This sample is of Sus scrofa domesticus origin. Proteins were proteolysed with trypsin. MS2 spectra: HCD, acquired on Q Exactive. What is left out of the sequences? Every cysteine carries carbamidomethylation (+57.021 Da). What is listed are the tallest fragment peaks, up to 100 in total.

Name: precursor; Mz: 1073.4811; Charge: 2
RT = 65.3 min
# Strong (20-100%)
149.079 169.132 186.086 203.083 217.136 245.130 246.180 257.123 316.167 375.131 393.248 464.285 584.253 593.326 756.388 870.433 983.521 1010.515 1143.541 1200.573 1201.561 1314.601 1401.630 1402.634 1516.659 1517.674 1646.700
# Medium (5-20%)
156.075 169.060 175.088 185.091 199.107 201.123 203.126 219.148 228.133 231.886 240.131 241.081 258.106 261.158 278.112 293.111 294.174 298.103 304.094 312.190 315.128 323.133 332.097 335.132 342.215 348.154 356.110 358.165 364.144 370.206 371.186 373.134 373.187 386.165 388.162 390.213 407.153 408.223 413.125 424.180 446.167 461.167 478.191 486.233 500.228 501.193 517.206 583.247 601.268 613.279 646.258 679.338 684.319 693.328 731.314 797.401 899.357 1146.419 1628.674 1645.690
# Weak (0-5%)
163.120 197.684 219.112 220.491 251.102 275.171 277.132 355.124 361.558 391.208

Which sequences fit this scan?
1. LMAGQEDSNGCINYEAFVK - confident

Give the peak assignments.
| m/z | ion |
|---|---|
| 175.088 | internal-MA-CO |
| 186.086 | internal-GQ |
| 203.083 | internal-MA |
| 217.136 | a(2) |
| 219.112 | internal-AF |
| 228.133 | internal-IN |
| 245.130 | b(2) |
| 246.180 | y(2) |
| 257.123 | internal-AGQ |
| 258.106 | internal-QE |
| 278.112 | internal-NY |
| 293.111 | internal-YE |
| 315.128 | internal-GQE |
| 316.167 | b(3) |
| 348.154 | internal-EAF |
| 355.124 | internal-QED-H2O |
| 373.134 | internal-QED |
| 373.187 | b(4) |
| 386.165 | internal-AGQE |
| 388.162 | internal-CIN |
| 393.248 | y(3) |
| 407.153 | internal-NYE |
| 464.285 | y(4) |
| 478.191 | internal-NYEA |
| 593.326 | y(5) |
| 756.388 | y(6) |
| 870.433 | y(7) |
| 983.521 | y(8) |
| 1143.541 | y(9) |
| 1146.419 | b(11)-NH3 |
| 1200.573 | y(10) |
| 1314.601 | y(11) |
| 1401.630 | y(12) |
| 1402.634 | y(12)+i |
| 1516.659 | y(13) |
| 1517.674 | y(13)+i |
| 1628.674 | y(14)-NH3 |
| 1645.690 | y(14) |

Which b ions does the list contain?
b2, b3 and b4.

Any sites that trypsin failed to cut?
No missed cleavages.

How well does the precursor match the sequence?
The error is -1.4 ppm, given a calculated m/z of 1073.4826.

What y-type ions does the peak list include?
y2, y3, y4, y5, y6, y7, y8, y9, y10, y11, y12, y13 and y14.